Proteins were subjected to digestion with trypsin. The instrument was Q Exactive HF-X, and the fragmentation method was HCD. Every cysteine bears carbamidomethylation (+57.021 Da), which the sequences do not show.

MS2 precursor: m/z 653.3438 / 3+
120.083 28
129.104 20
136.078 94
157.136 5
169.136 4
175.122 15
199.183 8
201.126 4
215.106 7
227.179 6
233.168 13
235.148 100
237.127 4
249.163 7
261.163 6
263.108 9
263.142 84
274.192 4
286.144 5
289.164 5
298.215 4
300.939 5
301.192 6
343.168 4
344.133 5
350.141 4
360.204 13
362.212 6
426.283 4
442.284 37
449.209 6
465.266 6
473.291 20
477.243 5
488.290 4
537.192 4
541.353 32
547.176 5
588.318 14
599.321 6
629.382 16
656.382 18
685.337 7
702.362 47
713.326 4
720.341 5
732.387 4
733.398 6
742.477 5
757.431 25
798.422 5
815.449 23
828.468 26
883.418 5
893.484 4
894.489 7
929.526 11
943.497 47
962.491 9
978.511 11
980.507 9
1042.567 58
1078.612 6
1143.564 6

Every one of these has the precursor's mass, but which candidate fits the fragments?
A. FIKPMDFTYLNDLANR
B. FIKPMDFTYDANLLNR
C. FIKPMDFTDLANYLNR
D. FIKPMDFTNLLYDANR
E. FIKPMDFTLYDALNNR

The answer is A, FIKPMDFTYLNDLANR.

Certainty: 99%
Fragment assignments: [(235.148, "b4-NH3++"), (136.078, "immonium Y"), (702.362, "y6"), (120.083, "immonium F"), (815.449, "y7"), (473.291, "y4"), (175.122, "y1"), (588.318, "y5"), (360.204, "y3"), (233.168, "a2"), (978.511, "y8"), (263.108, "DF internal"), (962.491, "b8-H2O"), (980.507, "b8"), (685.337, "y6-NH3"), (1143.564, "b9"), (261.163, "b2"), (289.164, "y2"), (798.422, "y7-NH3"), (344.133, "PMD internal"), (343.168, "y6-NH3++"), (732.387, "b6")]